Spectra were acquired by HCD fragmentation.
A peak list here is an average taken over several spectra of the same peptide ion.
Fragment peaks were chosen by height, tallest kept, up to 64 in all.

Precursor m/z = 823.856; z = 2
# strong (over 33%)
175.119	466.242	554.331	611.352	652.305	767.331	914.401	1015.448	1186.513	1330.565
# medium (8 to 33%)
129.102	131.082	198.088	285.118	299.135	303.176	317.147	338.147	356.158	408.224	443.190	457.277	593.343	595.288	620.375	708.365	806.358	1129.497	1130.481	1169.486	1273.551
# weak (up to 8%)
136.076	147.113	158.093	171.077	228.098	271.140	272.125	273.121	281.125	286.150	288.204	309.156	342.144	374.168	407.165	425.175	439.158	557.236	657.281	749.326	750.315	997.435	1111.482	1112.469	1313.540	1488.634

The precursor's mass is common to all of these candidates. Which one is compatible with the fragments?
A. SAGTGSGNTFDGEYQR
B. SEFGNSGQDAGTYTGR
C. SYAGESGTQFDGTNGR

Pick A, SAGTGSGNTFDGEYQR.

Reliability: almost certain, 99%
Annotated peaks: y5 652.305 | y7 914.401 | y6 767.331 | y10 1186.513 | y8 1015.448 | y1 175.119 | y12 1330.565 | y3 466.242 | a2 131.082 | y11 1273.551 | y9 1129.497 | y2 303.176 | b3-18 198.088 | b5-18 356.158 | b4-18 299.135 | y4 595.288 | y9 isotope 1130.481 | y10-17 1169.486 | b4 317.147 | b6-18 443.190 | y9-17 1112.469 | y12-17 1313.540 | y6-18 749.326 | imm. Y 136.076 | y1-17 158.093 | y8-18 997.435 | y14 1488.634 | y2-17 286.150 | b5 374.168 | y12-17(2+) 657.281 | y9-18 1111.482 | internal-GNT 273.121